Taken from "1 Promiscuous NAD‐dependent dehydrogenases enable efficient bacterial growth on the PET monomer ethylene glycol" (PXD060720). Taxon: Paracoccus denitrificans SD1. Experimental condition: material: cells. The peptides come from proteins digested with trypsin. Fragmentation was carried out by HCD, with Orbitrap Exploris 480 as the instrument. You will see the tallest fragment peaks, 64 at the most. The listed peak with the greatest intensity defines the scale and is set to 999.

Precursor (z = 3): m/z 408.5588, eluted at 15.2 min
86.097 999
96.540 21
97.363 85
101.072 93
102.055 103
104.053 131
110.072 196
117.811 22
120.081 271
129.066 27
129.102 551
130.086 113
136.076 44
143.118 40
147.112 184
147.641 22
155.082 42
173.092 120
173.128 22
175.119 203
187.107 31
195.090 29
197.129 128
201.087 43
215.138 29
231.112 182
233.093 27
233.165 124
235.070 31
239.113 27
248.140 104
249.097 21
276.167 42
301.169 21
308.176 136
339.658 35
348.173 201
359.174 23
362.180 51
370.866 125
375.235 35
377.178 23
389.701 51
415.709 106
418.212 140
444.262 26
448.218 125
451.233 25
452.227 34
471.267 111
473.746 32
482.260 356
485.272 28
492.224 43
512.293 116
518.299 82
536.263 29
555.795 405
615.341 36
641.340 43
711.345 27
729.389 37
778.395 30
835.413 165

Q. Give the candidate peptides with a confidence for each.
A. IFKGHEHSLR - 99%

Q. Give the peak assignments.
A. 86.097 is L/I immonium; 102.055 is E immonium; 110.072 is H immonium; 120.081 is F immonium; 175.119 is y1; 195.090 is int(GH); 233.165 is a2; 248.140 is y4-NH3^2; 370.866 is y9^3; 375.235 is y3; 389.701 is y6^2; 418.212 is y7^2; 452.227 is int(KGHE); 473.746 is y8-NH3^2; 482.260 is y8^2; 512.293 is y4; 555.795 is y9^2; 641.340 is y5; 778.395 is y6; 835.413 is y7